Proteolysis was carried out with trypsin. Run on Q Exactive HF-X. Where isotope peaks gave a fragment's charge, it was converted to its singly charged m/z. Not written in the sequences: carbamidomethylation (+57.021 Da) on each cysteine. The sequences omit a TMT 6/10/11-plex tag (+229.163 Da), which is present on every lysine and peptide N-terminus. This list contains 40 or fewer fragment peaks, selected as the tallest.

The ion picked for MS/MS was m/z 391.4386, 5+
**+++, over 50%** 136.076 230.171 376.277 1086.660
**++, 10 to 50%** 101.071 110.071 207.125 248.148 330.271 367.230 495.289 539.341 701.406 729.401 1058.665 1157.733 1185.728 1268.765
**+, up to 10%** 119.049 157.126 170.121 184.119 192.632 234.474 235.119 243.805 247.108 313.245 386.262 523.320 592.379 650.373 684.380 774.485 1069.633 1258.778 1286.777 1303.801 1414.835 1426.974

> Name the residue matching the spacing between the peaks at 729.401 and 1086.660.
A gap of 357.259 fits lysine (K) with a TMT 6/10/11-plex tag, residue mass 357.258.

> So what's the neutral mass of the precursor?
That works out to 1952.157 Da: (m/z − 1.00728) × 5.

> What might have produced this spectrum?
HQPHKVTQYK
Posterior probability: 99%

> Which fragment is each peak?
immonium Q 101.071 | immonium H 110.071 | immonium Y 136.076 | b1^2 184.119 | internal-PH-28 207.125 | cleaved tag 230.171 | internal-PH 235.119 | b4^3 243.805 | b2^2 248.148 | b1 367.230 | y1 376.277 | b2 495.289 | y2 539.341 | internal-PHK 592.379 | y3-17 650.373 | a4 701.406 | b4 729.401 | a5 1058.665 | b5-17 1069.633 | b5 1086.660 | a6 1157.733 | b6 1185.728 | a7 1258.778 | b7-18 1268.765 | b7 1286.777 | b8 1414.835

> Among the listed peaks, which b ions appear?
b1, b2, b4, b5, b6, b7 and b8.

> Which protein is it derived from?
Large ribosomal subunit protein eL42 (RPL36A, P83881), residues 18 to 27 (shared; other genes: 1).

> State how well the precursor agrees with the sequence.
Computed m/z 391.4386, giving +0.1 ppm error.